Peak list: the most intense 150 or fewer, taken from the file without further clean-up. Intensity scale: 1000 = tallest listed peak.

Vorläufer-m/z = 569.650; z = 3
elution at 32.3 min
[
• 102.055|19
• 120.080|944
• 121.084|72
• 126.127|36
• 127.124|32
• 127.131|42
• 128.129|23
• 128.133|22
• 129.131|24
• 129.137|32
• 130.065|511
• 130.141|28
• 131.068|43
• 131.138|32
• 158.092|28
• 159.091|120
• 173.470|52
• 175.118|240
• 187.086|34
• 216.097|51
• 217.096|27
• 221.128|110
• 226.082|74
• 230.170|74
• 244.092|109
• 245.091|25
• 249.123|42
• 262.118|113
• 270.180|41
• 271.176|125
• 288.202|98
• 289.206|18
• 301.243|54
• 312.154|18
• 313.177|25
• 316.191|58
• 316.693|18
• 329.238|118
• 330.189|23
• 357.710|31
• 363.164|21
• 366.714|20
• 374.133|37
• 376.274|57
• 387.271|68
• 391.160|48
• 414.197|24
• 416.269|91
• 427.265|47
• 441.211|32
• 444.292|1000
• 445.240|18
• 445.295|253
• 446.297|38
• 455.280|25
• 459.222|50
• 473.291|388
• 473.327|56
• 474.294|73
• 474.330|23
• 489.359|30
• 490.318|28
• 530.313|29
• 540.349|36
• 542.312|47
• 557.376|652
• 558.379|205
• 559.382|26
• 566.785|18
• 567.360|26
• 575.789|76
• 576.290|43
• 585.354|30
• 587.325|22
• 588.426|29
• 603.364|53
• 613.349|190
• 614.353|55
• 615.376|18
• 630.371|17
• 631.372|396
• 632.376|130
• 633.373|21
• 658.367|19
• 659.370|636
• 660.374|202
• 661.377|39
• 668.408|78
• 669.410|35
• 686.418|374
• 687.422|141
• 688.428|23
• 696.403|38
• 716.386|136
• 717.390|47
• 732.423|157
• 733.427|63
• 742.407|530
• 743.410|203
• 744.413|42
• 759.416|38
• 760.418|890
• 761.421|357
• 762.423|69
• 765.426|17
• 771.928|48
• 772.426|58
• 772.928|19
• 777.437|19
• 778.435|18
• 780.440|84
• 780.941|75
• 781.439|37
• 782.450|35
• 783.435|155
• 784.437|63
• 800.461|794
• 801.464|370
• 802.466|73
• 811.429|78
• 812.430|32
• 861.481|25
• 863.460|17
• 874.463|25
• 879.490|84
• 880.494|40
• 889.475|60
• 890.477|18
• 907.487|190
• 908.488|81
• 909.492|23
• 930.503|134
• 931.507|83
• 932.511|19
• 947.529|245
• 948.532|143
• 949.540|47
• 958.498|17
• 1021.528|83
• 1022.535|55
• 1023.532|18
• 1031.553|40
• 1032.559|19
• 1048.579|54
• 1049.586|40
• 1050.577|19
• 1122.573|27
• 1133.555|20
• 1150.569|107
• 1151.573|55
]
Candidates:
* [TMT6plex]-VSGWTFNEIGVLR - confident
Mods: a TMT 6/10/11-plex tag on the N-terminus
Molecular formula: C76[13C]4H124N19[15N]O21
Matched intensity: 82%
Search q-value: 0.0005
Organism: Chaetomium thermophilum
Precursor neutral mass: 1705.928 Da
Ion assignments:
| m/z | ion |
|---|---|
| 444.292 | y4 |
| 120.080 | imm. F |
| 760.418 | b5 |
| 800.461 | y7 |
| 557.376 | y5 |
| 659.370 | b4 |
| 742.407 | b5-H2O |
| 631.372 | a4 |
| 473.291 | b3 |
| 686.418 | y6 |
| 801.464 | y7 isotope |
| 761.421 | b5 isotope |
| 445.295 | y4 isotope |
| 947.529 | y8 |
| 175.118 | y1 |
| 558.379 | y5 isotope |
| 743.410 | b5-H2O isotope |
| 660.374 | b4 isotope |
| 907.487 | b6 |
| 732.423 | a5 |
| 783.435 | y7-NH3 |
| 948.532 | y8 isotope |
| 687.422 | y6 isotope |
| 930.503 | y8-NH3 |
| 632.376 | a4 isotope |
| 271.176 | y2-NH3 |
| 159.091 | imm. W |
| 329.238 | b1 |
| 262.118 | internal FN |
| 221.128 | internal TF-CO |
| 244.092 | internal NE |
| 1150.569 | b8 |
| 288.202 | y2 |
| 416.269 | b2 |
| 879.490 | a6 |
| 1021.528 | b7 |
| 931.507 | y8-NH3 isotope |
| 908.488 | b6 isotope |
| 668.408 | y6-H2O |
| 226.082 | internal NE-H2O |
| 230.170 | whole tag |
| 474.294 | b3 isotope |
| 802.466 | y7 2nd isotope |
| 121.084 | imm. F isotope |
| 762.423 | b5 2nd isotope |
| 387.271 | y3 |
| 733.427 | a5 isotope |
| 784.437 | y7-NH3 isotope |
| 889.475 | b6-H2O |
| 1022.535 | b7 isotope |
| 1151.573 | b8 isotope |
| 301.243 | a1 |
| 1048.579 | y9 |
| 216.097 | internal NE-CO |
| 391.160 | internal FNE |
| 427.265 | y4-NH3 |
| 949.540 | y8 2nd isotope |
| 127.131 | reporter ion |
| 249.123 | internal TF |
| 744.413 | b5-H2O 2nd isotope |
| 270.180 | internal IGV |
| 1031.553 | y9-NH3 |
| 1049.586 | y9 isotope |
| 880.494 | a6 isotope |
| 661.377 | b4 2nd isotope |
| 446.297 | y4 2nd isotope |
| 126.127 | reporter ion |
| 540.349 | y5-NH3 |
| 669.410 | y6-H2O isotope |
| 129.137 | reporter ion |
| 127.124 | reporter ion |
| 131.138 | reporter ion |
| 130.141 | reporter ion |
| 158.092 | y1-NH3 |
| 1122.573 | a8 |
| 559.382 | y5 2nd isotope |
| 455.280 | b3-H2O |
| 414.197 | internal NEIG |
| 129.131 | reporter ion |
| 688.428 | y6 2nd isotope |
| 128.129 | reporter ion |
| 909.492 | b6 2nd isotope |
| 128.133 | reporter ion |
| 363.164 | internal TFN |
| 102.055 | imm. E |
| 1032.559 | y9-NH3 isotope |
| 932.511 | y8-NH3 2nd isotope |
| 289.206 | y2 isotope |
| 890.477 | b6-H2O isotope |
| 1023.532 | b7 2nd isotope |

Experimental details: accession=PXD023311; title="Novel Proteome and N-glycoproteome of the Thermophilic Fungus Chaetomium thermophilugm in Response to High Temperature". Organism(s): Thermochaetoides thermophila. Conditions of this sample: strain: CGMCC 3.17990; material: mycelium; medium: CCM medium; time: 3 days growth; temperature: 30, 50 and 55 °C mixed in one TMT set; fraction: 5. Digest: trypsin. Instrument used: Q Exactive Plus. Fragmentation used: HCD.